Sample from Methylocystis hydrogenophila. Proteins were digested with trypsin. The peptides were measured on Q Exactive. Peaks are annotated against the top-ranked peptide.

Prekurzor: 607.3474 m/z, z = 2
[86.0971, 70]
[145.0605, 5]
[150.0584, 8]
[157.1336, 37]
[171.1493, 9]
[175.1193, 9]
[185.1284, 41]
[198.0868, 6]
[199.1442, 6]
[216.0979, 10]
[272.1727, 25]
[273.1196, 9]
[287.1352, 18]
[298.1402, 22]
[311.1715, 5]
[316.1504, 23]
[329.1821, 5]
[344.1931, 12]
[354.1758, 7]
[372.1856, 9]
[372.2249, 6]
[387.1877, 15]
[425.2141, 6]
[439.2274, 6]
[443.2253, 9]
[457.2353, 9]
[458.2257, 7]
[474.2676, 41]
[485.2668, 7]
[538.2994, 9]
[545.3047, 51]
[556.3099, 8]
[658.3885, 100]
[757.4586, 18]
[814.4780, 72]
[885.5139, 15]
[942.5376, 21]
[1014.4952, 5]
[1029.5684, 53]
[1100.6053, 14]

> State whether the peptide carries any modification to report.
Modifications to report: none.

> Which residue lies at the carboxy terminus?
That is arginine (R).

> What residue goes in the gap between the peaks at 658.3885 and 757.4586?
Gap 99.0701: valine (V), residue mass 99.0684.

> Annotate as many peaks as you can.
y6 = 658.3885, y8 = 814.4780, immonium L/I = 86.0971, y11 = 1029.5684, y5 = 545.3047, y4 = 474.2676, b2 = 185.1284, a2 = 157.1336, y10 = 942.5376, y7 = 757.4586, internal ASGA = 287.1352, y9 = 885.5139, y12 = 1100.6053, internal ASG = 216.0979, internal SGAG = 273.1196, b7-H2O = 538.2994, y1 = 175.1193, b7 = 556.3099, internal ASG-H2O = 198.0868, b6-H2O = 439.2274, b4 = 329.1821, internal SG = 145.0605, b4-H2O = 311.1715

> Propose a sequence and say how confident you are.
IASGAGVLAPTTR
Assignment confidence: high, 99%

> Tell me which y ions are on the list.
y1, y4, y5, y6, y7, y8, y9, y10, y11 and y12.